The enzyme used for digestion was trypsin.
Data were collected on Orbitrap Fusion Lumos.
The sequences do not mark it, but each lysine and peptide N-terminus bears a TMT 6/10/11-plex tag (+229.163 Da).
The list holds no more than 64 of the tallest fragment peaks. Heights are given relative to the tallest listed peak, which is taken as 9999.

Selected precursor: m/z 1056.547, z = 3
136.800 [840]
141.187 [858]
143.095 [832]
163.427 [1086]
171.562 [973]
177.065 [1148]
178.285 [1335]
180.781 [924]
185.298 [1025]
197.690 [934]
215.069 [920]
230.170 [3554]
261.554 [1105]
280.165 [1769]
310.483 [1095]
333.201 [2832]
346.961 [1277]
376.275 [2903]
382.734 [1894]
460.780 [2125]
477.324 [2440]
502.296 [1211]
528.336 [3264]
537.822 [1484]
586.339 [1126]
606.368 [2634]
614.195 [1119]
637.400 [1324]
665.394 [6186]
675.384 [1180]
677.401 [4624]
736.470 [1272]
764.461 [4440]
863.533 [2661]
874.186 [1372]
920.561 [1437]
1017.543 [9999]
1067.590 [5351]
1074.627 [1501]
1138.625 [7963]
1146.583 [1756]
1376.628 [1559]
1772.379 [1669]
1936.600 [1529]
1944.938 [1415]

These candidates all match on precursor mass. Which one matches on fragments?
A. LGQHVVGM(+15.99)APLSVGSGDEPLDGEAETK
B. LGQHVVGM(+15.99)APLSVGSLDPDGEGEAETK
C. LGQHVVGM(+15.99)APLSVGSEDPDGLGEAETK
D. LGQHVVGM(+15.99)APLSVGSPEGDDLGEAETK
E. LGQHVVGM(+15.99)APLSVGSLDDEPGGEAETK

LGQHVVGM(+15.99)APLSVGSLDDEPGGEAETK, listed as E. Matched b and y ion counts: 14 for A, 15 for B, 14 for C, 14 for D and 17 for E.

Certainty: confident
Annotated peaks:
ion	m/z
whole tag	230.170
b4(2+)	333.201
y1	376.275
b5(2+)	382.734
b7(2+)	460.780
y2	477.324
b3	528.336
y3	606.368
a4	637.400
b4	665.394
y4	677.401
a5	736.470
b5	764.461
b6	863.533
b7	920.561
y8	1017.543
b8	1067.590
b9-64	1074.627
b9	1138.625
y9	1146.583
y11	1376.628